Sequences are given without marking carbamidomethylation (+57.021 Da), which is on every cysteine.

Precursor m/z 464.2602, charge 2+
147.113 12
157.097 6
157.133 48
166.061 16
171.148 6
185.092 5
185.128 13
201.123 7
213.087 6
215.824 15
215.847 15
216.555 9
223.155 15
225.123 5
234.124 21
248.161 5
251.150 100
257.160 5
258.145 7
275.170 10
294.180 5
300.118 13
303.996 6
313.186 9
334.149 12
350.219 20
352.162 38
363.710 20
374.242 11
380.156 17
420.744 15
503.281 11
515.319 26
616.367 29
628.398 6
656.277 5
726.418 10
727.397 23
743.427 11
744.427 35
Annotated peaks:
  147.11 y1
  157.10 a2
  185.09 b2
  201.12 y2-NH3
  300.12 b3
  420.74 y8++
  515.32 y5
  628.40 y6
  743.43 y7
Best candidate: SPDIPLSAK
Estimated probability: 99%
PTMs: none
Molecular formula: C41H70N10O14
Explained intensity: 16%
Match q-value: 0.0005
From protein: Pleckstrin and Sec7 domain containing 3 (PSD3, A0AAA9SYK3)
Species: Bos taurus
Order taken from the database: P5-A8

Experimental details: The origin of the sample is Bos taurus. The study asks how a high versus moderate plane of nutrition from 2 to 12 weeks of age affects the proteome of the hypothalamic arcuate nucleus in dairy bull calves, in the context of earlier reproductive development. Arcuate nucleus tissue was collected at 12 weeks of age from calves in both diet groups and analysed by label-free proteomics, alongside miRNA and mRNA sequencing. Sample conditions: material: hypothalamic arcuate nucleus. Proteins were digested with trypsin. Acquisition: HCD on Q Exactive HF.